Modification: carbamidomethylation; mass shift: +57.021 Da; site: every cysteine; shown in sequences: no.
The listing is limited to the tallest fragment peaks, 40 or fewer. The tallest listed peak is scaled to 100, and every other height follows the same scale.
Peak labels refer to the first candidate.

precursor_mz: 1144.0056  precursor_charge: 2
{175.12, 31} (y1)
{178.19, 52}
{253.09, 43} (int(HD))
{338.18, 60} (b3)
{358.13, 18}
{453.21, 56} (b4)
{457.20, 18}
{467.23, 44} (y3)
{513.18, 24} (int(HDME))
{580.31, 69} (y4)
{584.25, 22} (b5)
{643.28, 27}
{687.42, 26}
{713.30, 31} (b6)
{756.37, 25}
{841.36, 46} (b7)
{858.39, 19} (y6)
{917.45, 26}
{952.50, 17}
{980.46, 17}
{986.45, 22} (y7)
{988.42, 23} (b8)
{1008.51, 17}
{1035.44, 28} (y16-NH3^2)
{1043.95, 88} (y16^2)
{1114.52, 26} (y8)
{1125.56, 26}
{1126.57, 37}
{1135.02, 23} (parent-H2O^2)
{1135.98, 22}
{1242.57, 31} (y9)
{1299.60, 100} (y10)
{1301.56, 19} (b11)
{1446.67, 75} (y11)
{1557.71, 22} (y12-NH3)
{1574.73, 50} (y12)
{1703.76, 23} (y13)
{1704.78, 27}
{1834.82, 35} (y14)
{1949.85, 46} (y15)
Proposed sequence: TVHDMEQFGQQQYDIYER (confidence 99%)
Theoretical neutral mass: 2286.0011 Da | Error: -2.0 ppm | Matched intensity: 75% | Backbone bonds with an ion: 14 of 17 | Organism: Homo sapiens | Neutral mass: 2285.997 Da | Order not shown by the fragments: T1-V2, Y13-D14, Y16-E17

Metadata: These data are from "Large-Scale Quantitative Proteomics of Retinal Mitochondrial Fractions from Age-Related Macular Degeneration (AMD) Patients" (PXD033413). In terms of species, the sample is from Homo sapiens. Recorded for this sample: material: retinal pigment epithelium, organelle-enriched fraction; clinical group: no AMD (Minnesota Grading System stage 1). Cleavage enzyme: trypsin. Instrument for these spectra: Orbitrap Fusion Lumos.